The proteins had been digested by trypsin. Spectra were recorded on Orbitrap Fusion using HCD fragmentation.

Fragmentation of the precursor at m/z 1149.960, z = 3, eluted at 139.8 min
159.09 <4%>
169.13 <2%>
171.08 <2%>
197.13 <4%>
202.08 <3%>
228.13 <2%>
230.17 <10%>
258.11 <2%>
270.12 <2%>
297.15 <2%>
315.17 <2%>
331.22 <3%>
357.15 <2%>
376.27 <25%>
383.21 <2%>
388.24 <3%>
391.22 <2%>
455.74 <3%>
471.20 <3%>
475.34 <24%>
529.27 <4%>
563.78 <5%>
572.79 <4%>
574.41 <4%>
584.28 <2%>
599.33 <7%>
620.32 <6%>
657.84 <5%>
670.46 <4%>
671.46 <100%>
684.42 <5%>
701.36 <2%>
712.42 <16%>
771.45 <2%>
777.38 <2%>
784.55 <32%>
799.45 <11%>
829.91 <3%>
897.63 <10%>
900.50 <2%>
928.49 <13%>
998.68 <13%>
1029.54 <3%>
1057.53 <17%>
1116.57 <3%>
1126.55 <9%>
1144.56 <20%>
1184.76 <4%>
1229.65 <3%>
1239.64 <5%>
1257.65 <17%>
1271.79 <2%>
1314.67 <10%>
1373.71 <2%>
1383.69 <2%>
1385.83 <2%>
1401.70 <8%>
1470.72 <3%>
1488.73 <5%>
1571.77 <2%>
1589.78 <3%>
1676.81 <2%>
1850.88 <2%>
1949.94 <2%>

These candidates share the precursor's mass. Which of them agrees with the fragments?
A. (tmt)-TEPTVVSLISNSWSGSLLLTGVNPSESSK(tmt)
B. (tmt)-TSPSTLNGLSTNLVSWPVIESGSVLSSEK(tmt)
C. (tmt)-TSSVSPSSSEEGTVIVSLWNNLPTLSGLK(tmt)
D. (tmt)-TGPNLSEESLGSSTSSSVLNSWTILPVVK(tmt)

(tmt)-TGPNLSEESLGSSTSSSVLNSWTILPVVK(tmt), candidate D.

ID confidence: high, 99%
Peaks accounted for:
376.27  y1
475.34  y2
574.41  y3
671.46  y4
784.55  y5
897.63  y6
998.68  y7
1184.76  y8
1271.79  y9
1385.83  y10
331.22  b1
388.24  b2
599.33  b4
712.42  b5
799.45  b6
928.49  b7
1057.53  b8
1144.56  b9
1257.65  b10
1314.67  b11
1401.70  b12
1488.73  b13
1589.78  b14
1676.81  b15
1850.88  b17
1949.94  b18
1126.55  b9-H2O
1239.64  b10-H2O
1383.69  b12-H2O
1470.72  b13-H2O
1571.77  b14-H2O
684.42  a5
771.45  a6
900.50  a7
1029.54  a8
1116.57  a9
1229.65  a10
1373.71  a12
169.13  int PV-CO
197.13  int PV
202.08  int NS
228.13  int NL
297.15  int NLS-H2O
315.17  int NLS
159.09  immonium W
230.17  whole tag